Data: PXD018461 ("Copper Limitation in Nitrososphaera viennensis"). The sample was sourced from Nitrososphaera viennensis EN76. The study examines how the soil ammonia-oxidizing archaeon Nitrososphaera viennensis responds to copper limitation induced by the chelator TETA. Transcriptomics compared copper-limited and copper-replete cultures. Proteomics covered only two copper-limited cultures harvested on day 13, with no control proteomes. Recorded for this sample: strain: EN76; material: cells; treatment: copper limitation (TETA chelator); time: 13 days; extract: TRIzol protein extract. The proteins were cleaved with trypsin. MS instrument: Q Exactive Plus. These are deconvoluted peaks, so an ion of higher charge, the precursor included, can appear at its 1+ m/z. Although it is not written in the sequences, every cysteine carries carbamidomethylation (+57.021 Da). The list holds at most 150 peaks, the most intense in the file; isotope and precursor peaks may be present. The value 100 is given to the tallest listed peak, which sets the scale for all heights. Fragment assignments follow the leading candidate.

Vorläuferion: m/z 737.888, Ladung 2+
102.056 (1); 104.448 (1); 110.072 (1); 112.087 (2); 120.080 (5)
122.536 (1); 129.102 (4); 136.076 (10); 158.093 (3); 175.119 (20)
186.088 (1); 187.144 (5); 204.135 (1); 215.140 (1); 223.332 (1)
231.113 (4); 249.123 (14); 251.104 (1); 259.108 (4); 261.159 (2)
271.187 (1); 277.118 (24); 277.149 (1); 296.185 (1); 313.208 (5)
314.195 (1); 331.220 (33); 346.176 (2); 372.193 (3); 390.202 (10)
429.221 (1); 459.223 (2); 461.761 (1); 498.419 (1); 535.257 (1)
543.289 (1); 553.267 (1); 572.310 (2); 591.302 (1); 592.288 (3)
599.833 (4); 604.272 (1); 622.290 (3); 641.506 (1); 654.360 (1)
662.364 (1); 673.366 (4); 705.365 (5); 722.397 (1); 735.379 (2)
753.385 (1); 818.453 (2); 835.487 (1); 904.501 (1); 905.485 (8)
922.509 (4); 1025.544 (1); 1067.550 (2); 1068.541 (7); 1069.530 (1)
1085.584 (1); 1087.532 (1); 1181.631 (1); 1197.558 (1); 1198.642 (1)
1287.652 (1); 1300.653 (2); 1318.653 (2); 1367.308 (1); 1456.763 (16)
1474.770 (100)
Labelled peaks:
  175.119 y1 +R
  331.220 y2 +R
  722.397 y5 +LYD
  835.487 y6 +I
  922.509 y7 +S
  461.761 y7^2
  1085.584 y8 +Y
  543.289 y8^2
  599.833 y9^2 +L
  673.366 y10^2 +F
  277.118 b2 +EF
  390.202 b3 +L
  553.267 b4 +Y
  753.385 b6 +SI
  1300.653 b10
  158.093 y1-NH3
  313.208 y2-H2O
  314.195 y2-NH3
  429.221 y3-NH3
  591.302 y4-H2O
  592.288 y4-NH3
  705.365 y5-NH3
  818.453 y6-NH3
  904.501 y7-H2O
  905.485 y7-NH3
  1068.541 y8-NH3
  1181.631 y9-NH3
  259.108 b2-H2O
  372.193 b3-H2O
  535.257 b4-H2O
  622.290 b5-H2O
  735.379 b6-H2O
  102.056 a1
  249.123 a2
  1474.770 precursor
  251.104 internal-YS
  261.159 internal-FL
  112.087 immonium R-NH3
  120.080 immonium F
  136.076 immonium Y
Shortlist:
#1 EFLYSILYDRR (almost certain)
PTMs: none; Theoretical neutral mass: 1473.7616 Da; Intensity explained: 84%; Bonds covered: 8 of 10; Species: Nitrososphaera viennensis; Observed mass: 1473.761 Da; Order not fixed by the main ion series: L7-D9